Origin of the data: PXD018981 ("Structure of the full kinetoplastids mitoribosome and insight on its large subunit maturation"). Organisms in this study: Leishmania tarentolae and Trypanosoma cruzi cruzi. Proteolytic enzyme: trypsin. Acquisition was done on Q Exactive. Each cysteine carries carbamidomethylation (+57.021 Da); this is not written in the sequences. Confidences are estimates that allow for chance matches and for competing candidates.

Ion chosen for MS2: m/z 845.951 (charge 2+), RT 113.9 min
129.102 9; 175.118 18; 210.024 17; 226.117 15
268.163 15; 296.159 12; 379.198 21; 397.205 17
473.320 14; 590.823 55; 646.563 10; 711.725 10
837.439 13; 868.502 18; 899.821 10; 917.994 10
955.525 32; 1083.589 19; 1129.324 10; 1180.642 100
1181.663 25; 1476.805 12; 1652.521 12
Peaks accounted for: 175.12 = y1 | 473.32 = y4 | 868.50 = y7 | 955.53 = y8 | 1083.59 = y9 | 1180.64 = y10 | 590.82 = y10^2 | 296.16 = b3 | 397.21 = b4 | 379.20 = b4-18 | 268.16 = a3 | 837.44 = precursor-17^2 | 226.12 = internal PQ
Matches:
1) [Gln->pyro-Glu]-QAITNPQSTFFAVKR: 99%
Formula: C77H119N21O22
Calculated mass: 1689.8839 Da
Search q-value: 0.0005
Measured neutral mass: 1689.887 Da